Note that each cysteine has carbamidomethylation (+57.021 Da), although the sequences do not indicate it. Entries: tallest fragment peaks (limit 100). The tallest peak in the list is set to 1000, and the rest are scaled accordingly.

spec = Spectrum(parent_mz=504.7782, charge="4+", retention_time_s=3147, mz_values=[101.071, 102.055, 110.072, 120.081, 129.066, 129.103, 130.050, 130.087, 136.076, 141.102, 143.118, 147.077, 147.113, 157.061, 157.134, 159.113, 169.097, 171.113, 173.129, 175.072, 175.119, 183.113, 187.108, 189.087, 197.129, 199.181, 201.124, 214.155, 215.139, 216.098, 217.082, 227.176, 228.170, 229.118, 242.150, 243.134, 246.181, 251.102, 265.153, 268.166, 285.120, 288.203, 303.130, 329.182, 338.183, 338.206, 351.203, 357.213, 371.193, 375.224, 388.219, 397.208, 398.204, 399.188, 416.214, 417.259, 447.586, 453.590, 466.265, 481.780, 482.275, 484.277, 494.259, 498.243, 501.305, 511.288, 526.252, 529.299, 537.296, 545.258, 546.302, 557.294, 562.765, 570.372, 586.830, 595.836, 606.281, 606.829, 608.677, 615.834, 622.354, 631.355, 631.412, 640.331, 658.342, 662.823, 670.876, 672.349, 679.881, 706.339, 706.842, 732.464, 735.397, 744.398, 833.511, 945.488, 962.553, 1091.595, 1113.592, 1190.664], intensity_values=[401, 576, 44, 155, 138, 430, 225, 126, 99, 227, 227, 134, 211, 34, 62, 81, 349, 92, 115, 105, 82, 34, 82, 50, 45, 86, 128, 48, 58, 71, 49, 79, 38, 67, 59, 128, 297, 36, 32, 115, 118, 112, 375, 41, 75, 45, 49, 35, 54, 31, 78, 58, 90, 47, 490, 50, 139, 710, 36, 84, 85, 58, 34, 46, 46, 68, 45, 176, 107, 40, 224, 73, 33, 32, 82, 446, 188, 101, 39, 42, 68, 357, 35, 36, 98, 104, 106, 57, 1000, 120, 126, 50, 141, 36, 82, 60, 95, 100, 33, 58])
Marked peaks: {"147.113": "y1 +K", "246.181": "y2 +V", "375.224": "y3 +E", "631.412": "y5 +KK", "732.464": "y6 +T", "833.511": "y7 +T", "417.259": "y7 2+", "962.553": "y8 +E", "481.780": "y8 2+", "1091.595": "y9 +E", "546.302": "y9 2+", "1190.664": "y10 +V", "595.836": "y10 2+", "631.355": "y11 2+ +A", "679.881": "y12 2+ +P", "453.590": "y12 3+", "744.398": "y13 2+ +E", "175.072": "b2 +SS", "303.130": "b3 +Q", "416.214": "b4 +L", "529.299": "b5 +L", "658.342": "b6 +E", "129.103": "y1-H2O", "130.087": "y1-NH3", "228.170": "y2-H2O", "357.213": "y3-H2O", "537.296": "y9-H2O 2+", "586.830": "y10-H2O 2+", "622.354": "y11-H2O 2+", "670.876": "y12-H2O 2+", "735.397": "y13-H2O 2+", "157.061": "b2-H2O", "285.120": "b3-H2O", "398.204": "b4-H2O", "399.188": "b4-NH3", "511.288": "b5-H2O", "640.331": "b6-H2O", "147.077": "a2", "388.219": "a4", "501.305": "a5", "141.102": "internal PA-CO", "143.118": "internal AV-CO", "169.097": "internal PA", "171.113": "internal AV", "199.181": "internal LL-CO", "201.124": "internal VE-CO", "214.155": "internal QL-CO", "215.139": "internal LE-CO", "216.098": "internal SQ", "227.176": "internal LL", "229.118": "internal VE", "242.150": "internal QL", "243.134": "internal LE", "268.166": "internal PAV", "329.182": "internal SQL", "397.208": "internal EPAV", "484.277": "internal QLLE", "526.252": "internal PAVEE", "101.071": "imm(Q)", "102.055": "imm(E)"}
Call: SSQLLEPAVEETTKKEVK (prob. 0.99)
Molecular formula: C87H150N22O32
Calculated mass: 2015.0787 Da
Intensity explained: 76%
Bonds covered: 15 of 17
Taxon: Homo sapiens
Neutral mass: 2015.084 Da
Residues the ladder does not order: none

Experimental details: Sampled organism(s): Homo sapiens. Conditions of this sample: strain: K562; material: nuclear fraction; extract: total protein; method: nanoLC-MS/MS Q Exactive Plus, data-dependent. Protein cleavage by trypsin. The technique used to fragment the peptides was HCD.